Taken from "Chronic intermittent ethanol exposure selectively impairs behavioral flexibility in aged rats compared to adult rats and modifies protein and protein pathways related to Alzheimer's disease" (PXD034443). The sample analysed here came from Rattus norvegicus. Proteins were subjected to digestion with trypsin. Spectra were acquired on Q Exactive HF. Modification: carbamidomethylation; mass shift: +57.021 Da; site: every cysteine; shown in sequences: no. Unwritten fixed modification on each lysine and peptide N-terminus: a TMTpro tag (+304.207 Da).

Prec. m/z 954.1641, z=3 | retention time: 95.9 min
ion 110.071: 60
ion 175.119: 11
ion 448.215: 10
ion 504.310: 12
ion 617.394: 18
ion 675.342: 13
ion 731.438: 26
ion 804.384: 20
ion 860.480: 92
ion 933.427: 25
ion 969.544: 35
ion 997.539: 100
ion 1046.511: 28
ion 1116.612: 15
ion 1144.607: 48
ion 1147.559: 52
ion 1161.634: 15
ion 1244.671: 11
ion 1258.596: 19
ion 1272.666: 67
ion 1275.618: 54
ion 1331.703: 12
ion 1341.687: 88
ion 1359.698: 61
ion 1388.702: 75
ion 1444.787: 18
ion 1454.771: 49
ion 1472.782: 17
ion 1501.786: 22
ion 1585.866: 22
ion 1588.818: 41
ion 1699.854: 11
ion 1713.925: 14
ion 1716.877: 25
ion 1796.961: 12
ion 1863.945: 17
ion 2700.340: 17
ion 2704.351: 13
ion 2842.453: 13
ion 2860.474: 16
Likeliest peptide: QALNEHFQSILQTLEEQVSGER
P(correct): 98%
Runners-up: n/a
Calculated monoisotopic mass: 2859.4687 Da | Mass error: +0.6 ppm | Bonds covered: 17 of 21 | From protein: Amyloid beta precursor like protein 1 (Aplp1, A6J9X4) | Precursor neutral mass: 2859.470 Da | Order not shown by the fragments: Q1-A2, Q17-V18, S19-E21
Fragment annotation:
110.071: imm(H)
175.119: y1
448.215: y4
504.310: b2
617.394: b3
675.342: y6
731.438: b4
804.384: y7
860.480: b5
933.427: y8
969.544: a6
997.539: b6
1046.511: y9
1116.612: a7
1144.607: b7
1147.559: y10
1244.671: a8
1258.596: y11-NH3
1272.666: b8
1275.618: y11
1331.703: a9
1341.687: b9-H2O
1359.698: b9
1388.702: y12
1444.787: a10
1454.771: b10-H2O
1472.782: b10
1501.786: y13
1585.866: b11
1588.818: y14
1699.854: y15-NH3
1713.925: b12
1716.877: y15
1796.961: b13-H2O
1863.945: y16
2860.474: prec